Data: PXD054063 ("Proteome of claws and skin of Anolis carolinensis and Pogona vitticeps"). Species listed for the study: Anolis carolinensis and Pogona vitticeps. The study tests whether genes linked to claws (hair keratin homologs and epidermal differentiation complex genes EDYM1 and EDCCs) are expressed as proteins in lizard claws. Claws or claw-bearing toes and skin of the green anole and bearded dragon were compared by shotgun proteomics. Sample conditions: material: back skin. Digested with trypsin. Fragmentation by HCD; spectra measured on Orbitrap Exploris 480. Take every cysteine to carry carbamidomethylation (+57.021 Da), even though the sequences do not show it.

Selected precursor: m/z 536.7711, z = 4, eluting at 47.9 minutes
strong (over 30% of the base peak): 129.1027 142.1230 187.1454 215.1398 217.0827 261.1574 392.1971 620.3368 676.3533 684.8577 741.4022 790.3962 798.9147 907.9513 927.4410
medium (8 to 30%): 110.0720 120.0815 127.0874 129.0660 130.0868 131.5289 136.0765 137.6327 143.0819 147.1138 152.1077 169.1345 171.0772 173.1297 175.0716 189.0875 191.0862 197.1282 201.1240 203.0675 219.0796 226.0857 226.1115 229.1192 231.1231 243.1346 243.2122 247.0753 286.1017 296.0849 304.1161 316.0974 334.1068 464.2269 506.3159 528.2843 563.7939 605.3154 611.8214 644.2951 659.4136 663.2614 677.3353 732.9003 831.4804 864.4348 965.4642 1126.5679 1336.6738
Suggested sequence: LTDSMDIELAKHNANVMNK (0.99)
PTMs: none; Molecular formula: C89H150N26O31S2; Precursor error: +7.0 ppm; Share of listed intensity explained: 76%; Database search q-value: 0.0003; Taxon: Pogona vitticeps; Residues the ladder does not order: L1-T2, N15-V16
Ion assignments:
147.1138,y1
261.1574,y2
392.1971,y3
605.3154,y5
676.3533,y6
790.3962,y7
927.4410,y8
464.2269,y8^2
528.2843,y9^2
1126.5679,y10
563.7939,y10^2
620.3368,y11^2
684.8577,y12^2
741.4022,y13^2
798.9147,y14^2
864.4348,y15^2
907.9513,y16^2
965.4642,y17^2
215.1398,b2
663.2614,b6
129.1027,y1-18
130.0868,y1-17
611.8214,y11-17^2
197.1282,b2-18
1336.6738,b12-18
187.1454,a2
175.0716,internal DS-28
189.0875,internal TD-28
191.0862,internal SM-28
201.1240,internal DI-28
203.0675,internal DS
217.0827,internal TD
219.0796,internal SM
229.1192,internal DI
243.1346,internal IE
247.0753,internal MD
286.1017,internal TDS-18
304.1161,internal TDS
316.0974,internal DSM-18
334.1068,internal DSM
110.0720,immonium H